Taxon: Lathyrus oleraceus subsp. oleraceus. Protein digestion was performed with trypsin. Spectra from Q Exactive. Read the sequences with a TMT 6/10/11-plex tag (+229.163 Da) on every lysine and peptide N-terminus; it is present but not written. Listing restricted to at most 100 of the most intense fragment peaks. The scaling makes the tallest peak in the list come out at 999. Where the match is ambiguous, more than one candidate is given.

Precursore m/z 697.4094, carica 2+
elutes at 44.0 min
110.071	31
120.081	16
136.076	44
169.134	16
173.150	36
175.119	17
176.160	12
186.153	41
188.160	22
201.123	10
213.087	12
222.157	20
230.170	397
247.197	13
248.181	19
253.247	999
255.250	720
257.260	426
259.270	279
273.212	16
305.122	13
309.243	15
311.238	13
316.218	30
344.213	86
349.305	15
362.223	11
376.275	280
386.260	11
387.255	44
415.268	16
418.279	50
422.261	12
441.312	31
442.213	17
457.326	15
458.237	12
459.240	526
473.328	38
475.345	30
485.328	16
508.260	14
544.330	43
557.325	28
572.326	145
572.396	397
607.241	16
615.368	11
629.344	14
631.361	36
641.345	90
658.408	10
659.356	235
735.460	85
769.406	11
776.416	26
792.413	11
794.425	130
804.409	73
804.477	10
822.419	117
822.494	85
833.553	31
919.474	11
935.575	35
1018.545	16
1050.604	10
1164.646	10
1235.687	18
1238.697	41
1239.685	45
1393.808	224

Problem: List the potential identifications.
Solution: NDISYPVK - 99%

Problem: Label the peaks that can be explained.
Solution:
y1	376.275
y2	475.345
y3	572.396
y4	735.460
y5	822.494
y6	935.575
y7	1050.604
b1	344.213
b2	459.240
b3	572.326
b4	659.356
b5	822.419
b6	919.474
b7	1018.545
y5-H2O	804.477
b2-NH3	442.213
b4-H2O	641.345
b5-H2O	804.409
a1	316.218
a3	544.330
a4	631.361
a5	794.425
parent	1393.808
imm. Y	136.076
tag ion	230.170

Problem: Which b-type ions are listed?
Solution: b1, b2, b3, b4, b5, b6 and b7.

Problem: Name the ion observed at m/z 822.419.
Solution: m/z 822.419 corresponds to b5, i.e. the first 5 residues (NDISY), charge 1+.

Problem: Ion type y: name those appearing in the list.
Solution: y1, y2, y3, y4, y5, y6 and y7.

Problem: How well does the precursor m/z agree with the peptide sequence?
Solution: Error +1.7 ppm vs. calculated m/z 697.4082.